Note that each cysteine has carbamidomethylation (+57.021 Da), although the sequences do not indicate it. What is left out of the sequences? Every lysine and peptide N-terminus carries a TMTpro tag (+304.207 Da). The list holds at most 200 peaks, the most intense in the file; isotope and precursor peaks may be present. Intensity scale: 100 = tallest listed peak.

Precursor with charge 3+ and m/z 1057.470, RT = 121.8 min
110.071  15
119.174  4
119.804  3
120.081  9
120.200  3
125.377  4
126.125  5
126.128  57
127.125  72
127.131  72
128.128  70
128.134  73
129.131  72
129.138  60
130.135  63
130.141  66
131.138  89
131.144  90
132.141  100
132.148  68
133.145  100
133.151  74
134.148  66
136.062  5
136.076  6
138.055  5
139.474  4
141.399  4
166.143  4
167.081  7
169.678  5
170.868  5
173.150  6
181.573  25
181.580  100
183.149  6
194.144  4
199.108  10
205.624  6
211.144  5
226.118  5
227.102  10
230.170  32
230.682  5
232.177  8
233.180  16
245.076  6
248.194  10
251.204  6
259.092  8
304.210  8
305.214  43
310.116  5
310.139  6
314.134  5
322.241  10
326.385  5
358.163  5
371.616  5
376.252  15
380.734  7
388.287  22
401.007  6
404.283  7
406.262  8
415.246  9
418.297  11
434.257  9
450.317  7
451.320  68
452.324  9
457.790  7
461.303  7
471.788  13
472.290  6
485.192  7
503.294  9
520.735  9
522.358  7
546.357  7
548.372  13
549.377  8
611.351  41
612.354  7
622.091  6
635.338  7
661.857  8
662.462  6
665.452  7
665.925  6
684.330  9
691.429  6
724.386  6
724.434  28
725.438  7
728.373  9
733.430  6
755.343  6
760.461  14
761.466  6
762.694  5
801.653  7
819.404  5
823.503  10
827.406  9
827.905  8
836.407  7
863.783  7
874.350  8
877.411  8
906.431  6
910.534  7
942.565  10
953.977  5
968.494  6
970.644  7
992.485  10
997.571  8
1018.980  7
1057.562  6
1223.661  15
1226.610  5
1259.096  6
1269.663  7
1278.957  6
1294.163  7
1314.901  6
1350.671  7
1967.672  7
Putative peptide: LRADS[Phospho]IS[Phospho]EEADS[Phospho]EPESSVLCK
Certainty: confident
PTMs: phosphorylation on S5, phosphorylation on S7 and phosphorylation on S12
Calculated mass: 3169.3826 Da
Explained intensity: 66%
Cleavages seen: 9 of 20
Source protein: Bromodomain and WD repeat-containing protein 1 (Brwd1, Q921C3)
Location: 1778-1798
Neutral mass: 3169.388 Da
Stretches of unproven order: R2-D4, S5-E13, P14-E15
Fragment matches: 451.32 [y1] | 611.35 [y2] | 724.43 [y3] | 823.50 [y4] | 910.53 [y5] | 997.57 [y6] | 1223.66 [y8] | 418.30 [b1] | 760.46 [b4] | 380.73 [b4²⁺] | 415.25 [b5-H3PO4²⁺] | 942.57 [b6-H3PO4] | 471.79 [b6-H3PO4²⁺] | 684.33 [b9-H3PO4²⁺] | 314.13 [internal-PES] | 305.21 [tag ion] | 126.13 [reporter ion] | 126.13 [reporter ion] | 127.13 [reporter ion] | 127.13 [reporter ion] | 128.13 [reporter ion] | 128.13 [reporter ion] | 129.13 [reporter ion] | 129.14 [reporter ion] | 130.14 [reporter ion] | 130.14 [reporter ion] | 131.14 [reporter ion] | 131.14 [reporter ion] | 132.14 [reporter ion] | 132.15 [reporter ion] | 133.15 [reporter ion] | 133.15 [reporter ion] | 134.15 [reporter ion] | 452.32 [y1+i] | 472.29 [b6-H3PO4²⁺+i] | 612.35 [y2+i] | 725.44 [y3+i] | 761.47 [b4+i]

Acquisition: The material is from Mus musculus. Experimental condition: material: bone marrow-derived macrophages. The protease here was trypsin. The spectra come from Orbitrap Eclipse, and fragmentation was by HCD.